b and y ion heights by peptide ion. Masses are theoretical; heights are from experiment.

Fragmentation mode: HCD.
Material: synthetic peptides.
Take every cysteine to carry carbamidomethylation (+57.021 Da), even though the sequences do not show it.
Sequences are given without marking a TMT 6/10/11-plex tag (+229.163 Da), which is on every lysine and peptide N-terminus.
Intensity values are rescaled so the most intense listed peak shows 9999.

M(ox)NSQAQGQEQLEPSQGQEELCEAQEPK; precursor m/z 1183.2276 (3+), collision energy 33
```
376.2757|800 = y1
377.2056|200 = b1
473.3285|9999 = y2
491.2485|300 = b2
578.2806|200 = b3
602.3711|1999 = y3
706.3391|1200 = b4
730.4297|1500 = y4
731.3583|300 = y10++
777.3763|1600 = b5
801.4668|1700 = y5
887.9276|200 = y13++
905.4348|2199 = b6
930.5094|1100 = y6
962.4563|600 = b7
979.9700|3701 = y15++
1090.5149|2700 = b8
1203.6241|900 = y8
1219.5575|700 = b9
1332.6666|500 = y9
1347.6161|800 = b10
1460.7001|800 = b11
1461.7092|800 = y10
1589.7427|1700 = b12
1646.7893|300 = y12
1958.9327|200 = y15
```

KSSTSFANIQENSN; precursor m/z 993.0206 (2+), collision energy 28
```
133.0608|200 = y1
220.0928|600 = y2
334.1357|1000 = y3
463.1783|700 = y4
584.3423|1000 = b7++
587.4281|1100 = b1
591.2369|2099 = y5
641.3638|5898 = b8++
674.4601|400 = b2
697.9058|5898 = b9++
704.3210|500 = y6
761.9351|8300 = b10++
818.3639|200 = y7
826.4564|9999 = b11++
862.5399|600 = b4
883.4779|6899 = b12++
889.4010|200 = y8
926.9939|6000 = b13++
949.5718|800 = b5
1036.4694|100 = y9
1096.6403|1100 = b6
1167.6774|1500 = b7
1281.7203|1800 = b8
1394.8044|2199 = b9
1522.8629|800 = b10
1651.9055|400 = b11
```

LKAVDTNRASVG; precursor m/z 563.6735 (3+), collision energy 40
```
175.1077|1100 = y2
262.1397|100 = y3
343.2543|1999 = b1
350.7597|2099 = b2++
386.2783|3000 = b3++
435.8125|3000 = b4++
489.2780|300 = y5
493.3260|9999 = b5++
543.8498|1800 = b6++
600.8713|2400 = b7++
603.3209|500 = y6
673.8831|2099 = y11++
678.9218|300 = b8++
704.3686|6699 = y7
819.3955|1700 = y8
918.4639|800 = y9
989.5010|1500 = y10
```

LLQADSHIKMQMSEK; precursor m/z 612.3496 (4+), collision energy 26
```
343.2543|500 = b1
376.2757|3000 = y1
488.9695|3000 = b9+++
497.7796|3999 = b7++
505.3183|1500 = y2
530.6351|1999 = y9+++
532.6497|2500 = b10+++
554.3217|2500 = b8++
559.6458|9999 = y10+++
575.3358|6498 = b11+++
592.3503|3501 = y3
597.9881|500 = y11+++
619.0160|3999 = b12+++
648.0267|1000 = b13+++
670.3776|7997 = y7++
691.0409|500 = b14+++
723.3909|3000 = y4
726.9196|5000 = y8++
770.4610|5497 = b5
795.4490|1000 = y9++
838.9650|1000 = y10++
851.4494|1000 = y5
857.4930|1500 = b6
982.4899|1000 = y6
```

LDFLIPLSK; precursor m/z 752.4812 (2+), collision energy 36
```
343.2543|1000 = b1
376.2757|800 = y1
458.2812|3401 = b2
463.3078|1300 = y2
576.3918|300 = y3
605.3496|2300 = b3
673.4446|9999 = y4
718.4337|5200 = b4
786.5287|1800 = y5
831.5178|4699 = b5
899.6127|600 = y6
1041.6545|300 = b7
1046.6812|1200 = y7
1161.7081|600 = y8
```

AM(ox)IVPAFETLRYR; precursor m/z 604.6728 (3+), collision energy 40
```
175.1190|6528 = y1
247.6453|278 = y3++
301.2073|5693 = b1
304.1874|833 = y4++
338.1823|2500 = y2
354.7112|4443 = y5++
419.2325|695 = y6++
448.2427|7778 = b2
492.7667|1389 = y7++
494.2834|695 = y3
528.2853|555 = y8++
561.3268|5693 = b3
576.8116|9999 = y9++
607.3674|695 = y4
626.3458|2361 = y10++
660.3952|2778 = b4
682.8879|1111 = y11++
708.4152|1944 = y5
737.9181|139 = b11++
757.4479|139 = b5
819.4498|417 = b12++
837.4577|1528 = y6
975.5535|139 = b7
984.5261|1528 = y7
1055.5632|1250 = y8
1152.6160|7914 = y9
1251.6844|972 = y10
1364.7686|139 = y11
```